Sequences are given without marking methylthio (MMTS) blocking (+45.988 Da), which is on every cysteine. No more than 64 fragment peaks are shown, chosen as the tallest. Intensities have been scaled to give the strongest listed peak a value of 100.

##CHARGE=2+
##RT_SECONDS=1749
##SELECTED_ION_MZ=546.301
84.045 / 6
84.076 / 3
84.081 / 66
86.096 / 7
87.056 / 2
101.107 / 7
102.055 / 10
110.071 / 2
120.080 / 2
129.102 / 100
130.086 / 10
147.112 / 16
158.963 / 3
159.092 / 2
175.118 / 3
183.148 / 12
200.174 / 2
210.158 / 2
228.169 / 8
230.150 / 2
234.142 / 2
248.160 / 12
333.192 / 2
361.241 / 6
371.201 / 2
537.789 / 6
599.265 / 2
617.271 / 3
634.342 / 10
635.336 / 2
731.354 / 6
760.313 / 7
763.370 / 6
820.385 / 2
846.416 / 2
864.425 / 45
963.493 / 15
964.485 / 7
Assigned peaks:
- 84.045: imm(E-H2O)
- 84.081: imm(K-NH3)
- 86.096: imm(L/I)
- 101.107: a1
- 102.055: imm(E)
- 129.102: y1-H2O
- 130.086: y1-NH3
- 147.112: y1
- 200.174: a2
- 210.158: b2-H2O
- 228.169: b2
- 230.150: y2-H2O
- 248.160: y2
- 361.241: y3
- 537.789: prec-NH3++
- 634.342: y6
- 731.354: b7
- 763.370: y7
- 846.416: y8-H2O
- 864.425: y8
- 963.493: y9
Possible identities: {"KVTESGEITK": "99%"}
Monoisotopic mass: 1090.5870 Da | Explained intensity: 86% | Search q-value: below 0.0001 | Protein: H/ACA ribonucleoprotein complex subunit NOP10 (NOP10, Q6Q547) | Protein's organism: Saccharomyces cerevisiae | Observed mass: 1090.587 Da

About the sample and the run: Taxonomy: Saccharomyces cerevisiae. Sample conditions: material: whole cell lysate, affinity pulldown eluate; medium: YPD; time: mid-exponential phase. Enzyme: trypsin. Tandem mass spectra were obtained on Q Exactive.